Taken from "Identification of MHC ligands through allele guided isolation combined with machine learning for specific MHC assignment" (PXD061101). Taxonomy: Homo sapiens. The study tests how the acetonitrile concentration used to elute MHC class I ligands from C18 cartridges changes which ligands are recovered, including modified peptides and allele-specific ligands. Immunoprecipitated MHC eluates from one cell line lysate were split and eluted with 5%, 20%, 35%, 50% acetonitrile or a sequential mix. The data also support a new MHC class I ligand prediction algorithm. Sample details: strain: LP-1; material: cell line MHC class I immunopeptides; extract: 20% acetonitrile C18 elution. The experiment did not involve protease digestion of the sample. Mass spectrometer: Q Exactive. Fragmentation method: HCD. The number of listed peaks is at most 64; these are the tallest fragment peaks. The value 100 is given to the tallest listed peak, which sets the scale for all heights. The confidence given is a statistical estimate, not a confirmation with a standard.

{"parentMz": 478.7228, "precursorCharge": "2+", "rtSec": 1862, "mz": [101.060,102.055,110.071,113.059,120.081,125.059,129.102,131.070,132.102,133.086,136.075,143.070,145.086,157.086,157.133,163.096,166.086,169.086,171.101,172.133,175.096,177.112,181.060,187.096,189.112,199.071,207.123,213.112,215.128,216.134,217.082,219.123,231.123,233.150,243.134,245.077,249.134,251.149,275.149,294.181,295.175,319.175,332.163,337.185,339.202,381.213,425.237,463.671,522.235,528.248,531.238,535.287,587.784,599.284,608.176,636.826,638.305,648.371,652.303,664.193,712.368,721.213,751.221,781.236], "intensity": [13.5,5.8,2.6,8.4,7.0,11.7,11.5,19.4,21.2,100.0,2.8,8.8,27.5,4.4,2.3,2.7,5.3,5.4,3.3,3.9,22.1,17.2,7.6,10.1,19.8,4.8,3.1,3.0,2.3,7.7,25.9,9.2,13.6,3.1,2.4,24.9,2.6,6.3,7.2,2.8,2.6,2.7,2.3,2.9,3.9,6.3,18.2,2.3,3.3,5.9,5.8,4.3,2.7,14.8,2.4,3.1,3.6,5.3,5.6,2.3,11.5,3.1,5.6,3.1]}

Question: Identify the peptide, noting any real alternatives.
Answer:
#1 DELAM(+15.99)SKF	99%

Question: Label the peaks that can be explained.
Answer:
- 102.055: immonium E
- 120.081: immonium F
- 166.086: y1
- 217.082: a2
- 245.077: b2
- 294.181: y2
- 381.213: y3
- 528.248: y4
- 535.287: y5-CH4SO
- 599.284: y5
- 648.371: y6-CH4SO
- 712.368: y6

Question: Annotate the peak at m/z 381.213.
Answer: What appears at m/z 381.213 is y3, namely the last 3 residues (SKF), charge 1+.

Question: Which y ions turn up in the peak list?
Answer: y1, y2, y3, y4, y5 and y6.

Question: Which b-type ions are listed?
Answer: b2.

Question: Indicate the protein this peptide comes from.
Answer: Leucine-rich repeat-containing protein 14B (LRRC14B, A6NHZ5), residues 439 to 446.